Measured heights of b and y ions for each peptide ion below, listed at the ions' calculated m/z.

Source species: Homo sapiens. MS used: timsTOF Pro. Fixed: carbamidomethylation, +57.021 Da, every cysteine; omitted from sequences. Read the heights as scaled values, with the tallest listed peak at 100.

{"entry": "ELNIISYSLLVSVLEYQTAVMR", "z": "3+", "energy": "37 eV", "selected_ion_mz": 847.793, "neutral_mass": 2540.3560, "peaks": {"705.371": [100, "y6"], "405.228": [70, "y3"], "577.313": [59, "y5"], "868.435": [59, "y7"], "583.345": [43, "b5"], "648.834": [38, "y11++"], "1110.561": [26, "y9"], "470.261": [19, "b4"], "997.477": [17, "y8"], "1508.814": [13, "y13"]}}

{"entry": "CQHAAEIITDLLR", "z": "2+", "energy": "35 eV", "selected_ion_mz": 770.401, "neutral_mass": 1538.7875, "peaks": {"401.287": [100, "y3"], "289.096": [97, "b2"], "972.572": [92, "y8"], "497.193": [78, "b4"], "843.530": [78, "y7"], "288.203": [74, "y2"], "516.314": [71, "y4"], "1251.706": [71, "y11"], "923.440": [64, "b8"], "730.446": [63, "y6"], "617.362": [56, "y5"], "1043.609": [53, "y9"], "568.230": [50, "b5"], "426.155": [48, "b3"], "810.356": [48, "b7"], "1139.515": [34, "b10"], "697.272": [33, "b6"], "1365.683": [29, "b12"], "1114.647": [17, "y10"]}}

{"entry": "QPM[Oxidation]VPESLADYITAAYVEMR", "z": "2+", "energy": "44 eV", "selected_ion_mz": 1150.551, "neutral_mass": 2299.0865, "peaks": {"768.371": [100, "y6"], "697.334": [88, "y5"], "1603.767": [71, "b15"], "1084.498": [45, "b10"], "940.456": [26, "y8"]}}

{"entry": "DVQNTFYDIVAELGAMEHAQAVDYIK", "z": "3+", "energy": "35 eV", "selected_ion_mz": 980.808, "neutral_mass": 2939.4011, "peaks": {"558.252": [100, "b5"], "1118.551": [99, "y20++"], "1192.086": [91, "y21++"], "343.161": [79, "b3"], "457.204": [75, "b4"], "1242.609": [72, "y22++"], "705.320": [68, "b6"], "1299.631": [68, "y23++"], "979.506": [62, "y18++"], "538.287": [57, "y4"], "688.337": [55, "y12++"], "215.103": [52, "b2"], "868.384": [51, "b7"], "773.390": [50, "y14++"], "907.488": [50, "y8"], "922.964": [48, "y17++"], "1037.020": [47, "y19++"], "716.848": [44, "y13++"], "423.260": [43, "y3"], "1096.495": [41, "b9"], "1432.689": [34, "y13"], "1266.600": [26, "b11"], "1304.630": [22, "y11"], "983.411": [6, "b8"], "1195.563": [6, "b10"]}}

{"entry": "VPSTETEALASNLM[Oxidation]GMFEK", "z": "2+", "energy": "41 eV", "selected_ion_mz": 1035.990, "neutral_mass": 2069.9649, "peaks": {"744.341": [100, "b7"], "611.286": [92, "y5"], "423.224": [66, "y3"], "928.462": [61, "b9"], "815.378": [52, "b8"], "1460.694": [37, "b14"], "1143.517": [30, "y10"], "758.321": [7, "y6"]}}

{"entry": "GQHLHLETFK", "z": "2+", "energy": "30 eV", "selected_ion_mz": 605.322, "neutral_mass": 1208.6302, "peaks": {"436.230": [100, "b4"], "395.229": [78, "y3"], "887.499": [74, "y7"], "294.181": [70, "y2"], "573.289": [64, "b5"], "815.416": [56, "b7"], "637.356": [54, "y5"], "774.414": [54, "y6"], "916.464": [50, "b8"], "323.146": [45, "b3"], "1024.557": [18, "y8"]}}

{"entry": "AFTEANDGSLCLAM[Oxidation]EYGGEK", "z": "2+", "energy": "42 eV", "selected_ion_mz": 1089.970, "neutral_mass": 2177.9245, "peaks": {"333.177": [100, "y3"], "276.155": [98, "y2"], "449.203": [79, "b4"], "1013.461": [74, "y9"], "520.240": [69, "b5"], "749.310": [60, "b7"], "390.198": [52, "y4"], "829.340": [41, "y7"], "634.283": [39, "b6"], "1286.576": [37, "y11"], "1279.562": [36, "b12"], "900.377": [17, "y8"]}}

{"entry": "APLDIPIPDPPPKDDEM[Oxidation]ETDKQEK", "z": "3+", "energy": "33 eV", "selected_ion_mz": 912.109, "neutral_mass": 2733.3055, "peaks": {"510.292": [100, "b5"], "853.383": [98, "y14++"], "901.909": [94, "y15++"], "397.208": [77, "b4"], "720.429": [73, "b7"], "1113.018": [69, "y19++"], "932.509": [25, "b9"]}}

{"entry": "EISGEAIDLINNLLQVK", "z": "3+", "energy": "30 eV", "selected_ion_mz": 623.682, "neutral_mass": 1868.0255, "peaks": {"487.324": [100, "y4"], "516.230": [98, "b5"], "587.267": [90, "b6"], "700.351": [90, "b7"], "600.408": [78, "y5"], "374.240": [68, "y3"], "828.494": [64, "y7"], "714.451": [44, "y6"], "815.378": [23, "b8"]}}

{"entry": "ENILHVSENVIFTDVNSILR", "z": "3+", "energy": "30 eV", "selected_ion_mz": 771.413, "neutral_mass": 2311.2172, "peaks": {"568.291": [100, "b10++"], "816.457": [93, "y7"], "532.790": [71, "y9++"], "917.505": [66, "y8"], "1064.573": [58, "y9"], "589.332": [55, "y10++"], "624.833": [48, "b11++"], "408.732": [33, "y7++"], "698.367": [32, "b12++"], "748.891": [30, "b13++"], "459.256": [28, "y8++"], "912.960": [24, "b16++"], "1036.506": [23, "b9"], "607.320": [22, "b5"], "1135.574": [22, "b10"], "760.409": [20, "y13++"], "461.735": [19, "b8++"], "288.203": [18, "y2"], "602.362": [18, "y5"], "853.460": [17, "y15++"], "518.757": [17, "b9++"], "922.463": [17, "b8"], "701.430": [16, "y6"], "488.319": [16, "y4"], "956.476": [16, "b17++"], "638.867": [14, "y11++"], "855.938": [14, "b15++"], "806.404": [14, "b14++"], "357.177": [13, "b3"], "1177.658": [13, "y10"], "793.420": [11, "b7"], "706.388": [9, "b6"], "1069.560": [9, "b19++"], "1395.727": [8, "b12"], "401.287": [6, "y3"], "1248.658": [6, "b11"], "1013.018": [2, "b18++"]}}